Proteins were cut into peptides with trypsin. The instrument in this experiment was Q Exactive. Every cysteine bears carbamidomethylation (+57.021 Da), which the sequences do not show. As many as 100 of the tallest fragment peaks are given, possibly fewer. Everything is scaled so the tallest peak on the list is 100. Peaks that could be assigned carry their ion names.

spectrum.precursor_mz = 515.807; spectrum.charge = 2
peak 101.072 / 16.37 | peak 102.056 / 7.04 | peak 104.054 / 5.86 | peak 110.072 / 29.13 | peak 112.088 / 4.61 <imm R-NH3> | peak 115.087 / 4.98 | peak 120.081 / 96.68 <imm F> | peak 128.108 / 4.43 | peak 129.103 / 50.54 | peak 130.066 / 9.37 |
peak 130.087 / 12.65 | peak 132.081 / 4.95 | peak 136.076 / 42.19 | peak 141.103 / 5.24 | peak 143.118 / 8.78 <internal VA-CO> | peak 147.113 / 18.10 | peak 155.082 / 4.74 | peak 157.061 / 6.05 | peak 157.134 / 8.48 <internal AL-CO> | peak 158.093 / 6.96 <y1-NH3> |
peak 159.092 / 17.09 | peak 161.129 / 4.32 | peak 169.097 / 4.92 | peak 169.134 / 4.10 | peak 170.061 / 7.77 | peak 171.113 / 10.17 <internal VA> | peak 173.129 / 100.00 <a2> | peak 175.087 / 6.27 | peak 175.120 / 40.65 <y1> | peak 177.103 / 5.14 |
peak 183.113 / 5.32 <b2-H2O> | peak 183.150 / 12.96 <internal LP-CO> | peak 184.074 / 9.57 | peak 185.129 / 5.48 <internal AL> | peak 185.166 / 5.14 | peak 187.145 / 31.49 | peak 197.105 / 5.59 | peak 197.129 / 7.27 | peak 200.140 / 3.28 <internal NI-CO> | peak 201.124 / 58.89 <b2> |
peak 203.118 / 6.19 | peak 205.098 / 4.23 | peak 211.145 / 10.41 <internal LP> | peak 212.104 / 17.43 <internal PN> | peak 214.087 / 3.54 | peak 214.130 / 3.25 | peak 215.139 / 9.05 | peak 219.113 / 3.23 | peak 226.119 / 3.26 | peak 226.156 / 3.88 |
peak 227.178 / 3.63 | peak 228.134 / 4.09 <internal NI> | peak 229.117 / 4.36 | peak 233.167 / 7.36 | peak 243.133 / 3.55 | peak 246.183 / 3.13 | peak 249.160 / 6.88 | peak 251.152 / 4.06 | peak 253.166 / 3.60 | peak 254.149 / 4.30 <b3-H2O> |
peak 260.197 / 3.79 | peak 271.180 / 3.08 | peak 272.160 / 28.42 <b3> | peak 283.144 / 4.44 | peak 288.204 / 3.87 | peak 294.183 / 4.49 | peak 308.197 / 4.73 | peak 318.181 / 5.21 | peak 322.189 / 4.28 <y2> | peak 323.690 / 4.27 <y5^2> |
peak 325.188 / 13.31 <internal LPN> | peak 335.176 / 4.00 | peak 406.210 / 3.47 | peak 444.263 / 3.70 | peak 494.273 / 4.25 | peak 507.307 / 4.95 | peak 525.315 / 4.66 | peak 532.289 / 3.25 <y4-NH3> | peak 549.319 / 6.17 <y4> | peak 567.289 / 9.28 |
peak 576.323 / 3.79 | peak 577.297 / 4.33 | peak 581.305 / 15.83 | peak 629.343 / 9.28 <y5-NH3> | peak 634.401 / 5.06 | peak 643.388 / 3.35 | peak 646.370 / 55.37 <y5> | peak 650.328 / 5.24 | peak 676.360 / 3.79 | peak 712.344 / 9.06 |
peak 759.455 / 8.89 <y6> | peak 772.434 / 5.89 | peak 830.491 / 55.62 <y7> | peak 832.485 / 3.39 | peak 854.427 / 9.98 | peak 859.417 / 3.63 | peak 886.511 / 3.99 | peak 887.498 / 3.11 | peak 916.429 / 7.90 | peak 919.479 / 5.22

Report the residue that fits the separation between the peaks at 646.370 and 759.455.
With a residue mass of 113.084, leucine or isoleucine (L/I) matches the gap of 113.085.

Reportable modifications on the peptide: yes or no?
None.

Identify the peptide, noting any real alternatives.
TVALPNIFR
Posterior probability: 0.99

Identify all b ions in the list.
b2 and b3.

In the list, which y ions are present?
y1, y2, y4, y5, y6 and y7.

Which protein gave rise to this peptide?
Ankyrin repeat protein nuc-2 (nuc-2, Q01317), residues 668 to 676.

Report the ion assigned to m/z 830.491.
Peak at m/z 830.491, assigned y7: the last 7 residues (ALPNIFR), charge 1+.